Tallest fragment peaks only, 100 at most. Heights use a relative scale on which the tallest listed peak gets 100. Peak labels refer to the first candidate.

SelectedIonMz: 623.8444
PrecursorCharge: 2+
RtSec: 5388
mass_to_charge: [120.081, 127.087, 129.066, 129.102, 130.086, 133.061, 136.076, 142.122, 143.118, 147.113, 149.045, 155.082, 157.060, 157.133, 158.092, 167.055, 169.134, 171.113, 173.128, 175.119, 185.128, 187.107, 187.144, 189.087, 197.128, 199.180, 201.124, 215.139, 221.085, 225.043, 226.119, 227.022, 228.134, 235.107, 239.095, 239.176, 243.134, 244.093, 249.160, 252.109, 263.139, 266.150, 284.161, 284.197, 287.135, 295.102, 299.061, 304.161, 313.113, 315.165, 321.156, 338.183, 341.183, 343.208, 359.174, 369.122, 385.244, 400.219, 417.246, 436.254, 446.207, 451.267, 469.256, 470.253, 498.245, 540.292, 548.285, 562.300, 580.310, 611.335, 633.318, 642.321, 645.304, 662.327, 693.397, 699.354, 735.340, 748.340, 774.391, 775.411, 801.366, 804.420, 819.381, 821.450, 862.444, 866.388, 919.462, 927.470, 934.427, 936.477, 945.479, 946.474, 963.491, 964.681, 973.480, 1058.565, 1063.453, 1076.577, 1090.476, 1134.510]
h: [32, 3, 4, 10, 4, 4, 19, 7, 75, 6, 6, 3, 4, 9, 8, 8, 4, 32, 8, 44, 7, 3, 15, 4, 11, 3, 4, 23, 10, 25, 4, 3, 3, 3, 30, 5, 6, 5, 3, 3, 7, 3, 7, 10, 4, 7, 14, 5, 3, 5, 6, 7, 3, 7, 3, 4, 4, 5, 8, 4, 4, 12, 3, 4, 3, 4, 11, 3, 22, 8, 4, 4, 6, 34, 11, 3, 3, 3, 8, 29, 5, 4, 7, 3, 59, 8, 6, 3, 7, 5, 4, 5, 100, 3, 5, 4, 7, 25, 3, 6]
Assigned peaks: {"a2": 143.12, "y1-NH3": 158.09, "b2": 171.11, "int. SI-CO": 173.13, "y1": 175.12, "int. IT-CO": 187.14, "int. TS": 189.09, "int. IT-H2O": 197.13, "int. SI": 201.12, "int. IT": 215.14, "int. IN": 228.13, "int. LE": 243.13, "b3": 284.20, "y2-NH3": 287.14, "y2": 304.16, "int. SIN": 315.17, "int. INM": 359.17, "b4": 385.24, "y3-NH3": 400.22, "y3": 417.25, "int. SINM": 446.21, "y4": 548.29, "y5-NH3": 645.30, "y5": 662.33, "y6": 775.41, "y7": 862.44, "y8-H2O": 945.48, "y8": 963.49, "y9-H2O": 1058.57, "y9": 1076.58}
Putative IDs: {"GIITSINMLER": 0.99}
Theoretical neutral mass: 1245.6751 Da; Mass error: -0.7 ppm; Share of listed intensity explained: 54%; Cleavages seen: 9 of 10; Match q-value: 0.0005; Order not shown by the fragments: G1-I2

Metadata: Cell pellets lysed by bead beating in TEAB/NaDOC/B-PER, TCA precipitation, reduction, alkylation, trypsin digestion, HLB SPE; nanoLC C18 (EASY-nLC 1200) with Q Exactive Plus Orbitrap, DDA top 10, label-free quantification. Proteins were proteolysed with trypsin. Precursor fragmentation: HCD.